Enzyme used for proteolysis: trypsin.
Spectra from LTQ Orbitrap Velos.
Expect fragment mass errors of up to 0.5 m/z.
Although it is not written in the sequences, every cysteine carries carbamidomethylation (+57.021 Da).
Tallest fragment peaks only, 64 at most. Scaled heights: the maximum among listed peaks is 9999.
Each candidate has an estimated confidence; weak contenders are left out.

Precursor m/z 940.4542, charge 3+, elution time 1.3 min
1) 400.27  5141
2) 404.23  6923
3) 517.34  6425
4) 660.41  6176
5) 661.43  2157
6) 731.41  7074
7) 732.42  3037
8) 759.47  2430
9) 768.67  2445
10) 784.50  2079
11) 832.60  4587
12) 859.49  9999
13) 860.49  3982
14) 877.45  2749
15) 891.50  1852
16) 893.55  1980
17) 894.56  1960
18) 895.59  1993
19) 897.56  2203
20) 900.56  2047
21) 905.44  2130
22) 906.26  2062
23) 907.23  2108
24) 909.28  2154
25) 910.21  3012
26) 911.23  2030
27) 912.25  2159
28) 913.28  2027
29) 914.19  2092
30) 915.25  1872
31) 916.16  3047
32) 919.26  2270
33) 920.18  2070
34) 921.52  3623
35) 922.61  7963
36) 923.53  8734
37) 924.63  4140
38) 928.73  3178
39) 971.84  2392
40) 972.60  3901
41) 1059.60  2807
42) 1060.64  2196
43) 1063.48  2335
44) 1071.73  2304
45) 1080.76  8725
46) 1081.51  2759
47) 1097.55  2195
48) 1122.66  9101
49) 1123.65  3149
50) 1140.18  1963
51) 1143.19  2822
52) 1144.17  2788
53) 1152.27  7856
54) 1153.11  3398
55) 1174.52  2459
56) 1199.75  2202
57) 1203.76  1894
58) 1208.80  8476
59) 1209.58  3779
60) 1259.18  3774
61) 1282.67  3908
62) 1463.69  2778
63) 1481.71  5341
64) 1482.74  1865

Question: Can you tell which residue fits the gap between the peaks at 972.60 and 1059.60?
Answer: Gap of 87.00 observed, consistent with residue mass 87.03 for serine (S).

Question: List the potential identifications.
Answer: ELAVQSANSTNSQSDLDSIQAE[Methyl]ITQR - good

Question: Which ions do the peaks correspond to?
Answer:
y7: 859.49
b21²⁺: 1080.76
b23²⁺: 1208.80
b22²⁺: 1152.27
y6: 731.41
y3: 404.23
y4: 517.34
y5: 660.41
y7+i: 860.49
y8: 972.60
b24²⁺: 1259.18
y6+i: 732.42
y16²⁺: 910.21
b22-H2O²⁺: 1143.19
y9: 1059.60
y10 or a12: 1174.52
b21-H2O²⁺: 1071.73
b23-H2O²⁺: 1199.75
y9+i: 1060.64
b11-H2O: 1097.55
y5+i: 661.43
b9: 900.56
y21²⁺: 1140.18

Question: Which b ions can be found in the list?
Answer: b9, b21, b22, b23 and b24.

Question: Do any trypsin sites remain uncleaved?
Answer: It has none.

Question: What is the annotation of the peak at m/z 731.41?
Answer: The ion observed at m/z 731.41 is y6. It represents the last 6 residues (AEITQR), charge 1+.

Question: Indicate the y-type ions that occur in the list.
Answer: y3, y4, y5, y6, y7, y8, y9, y16 and y21.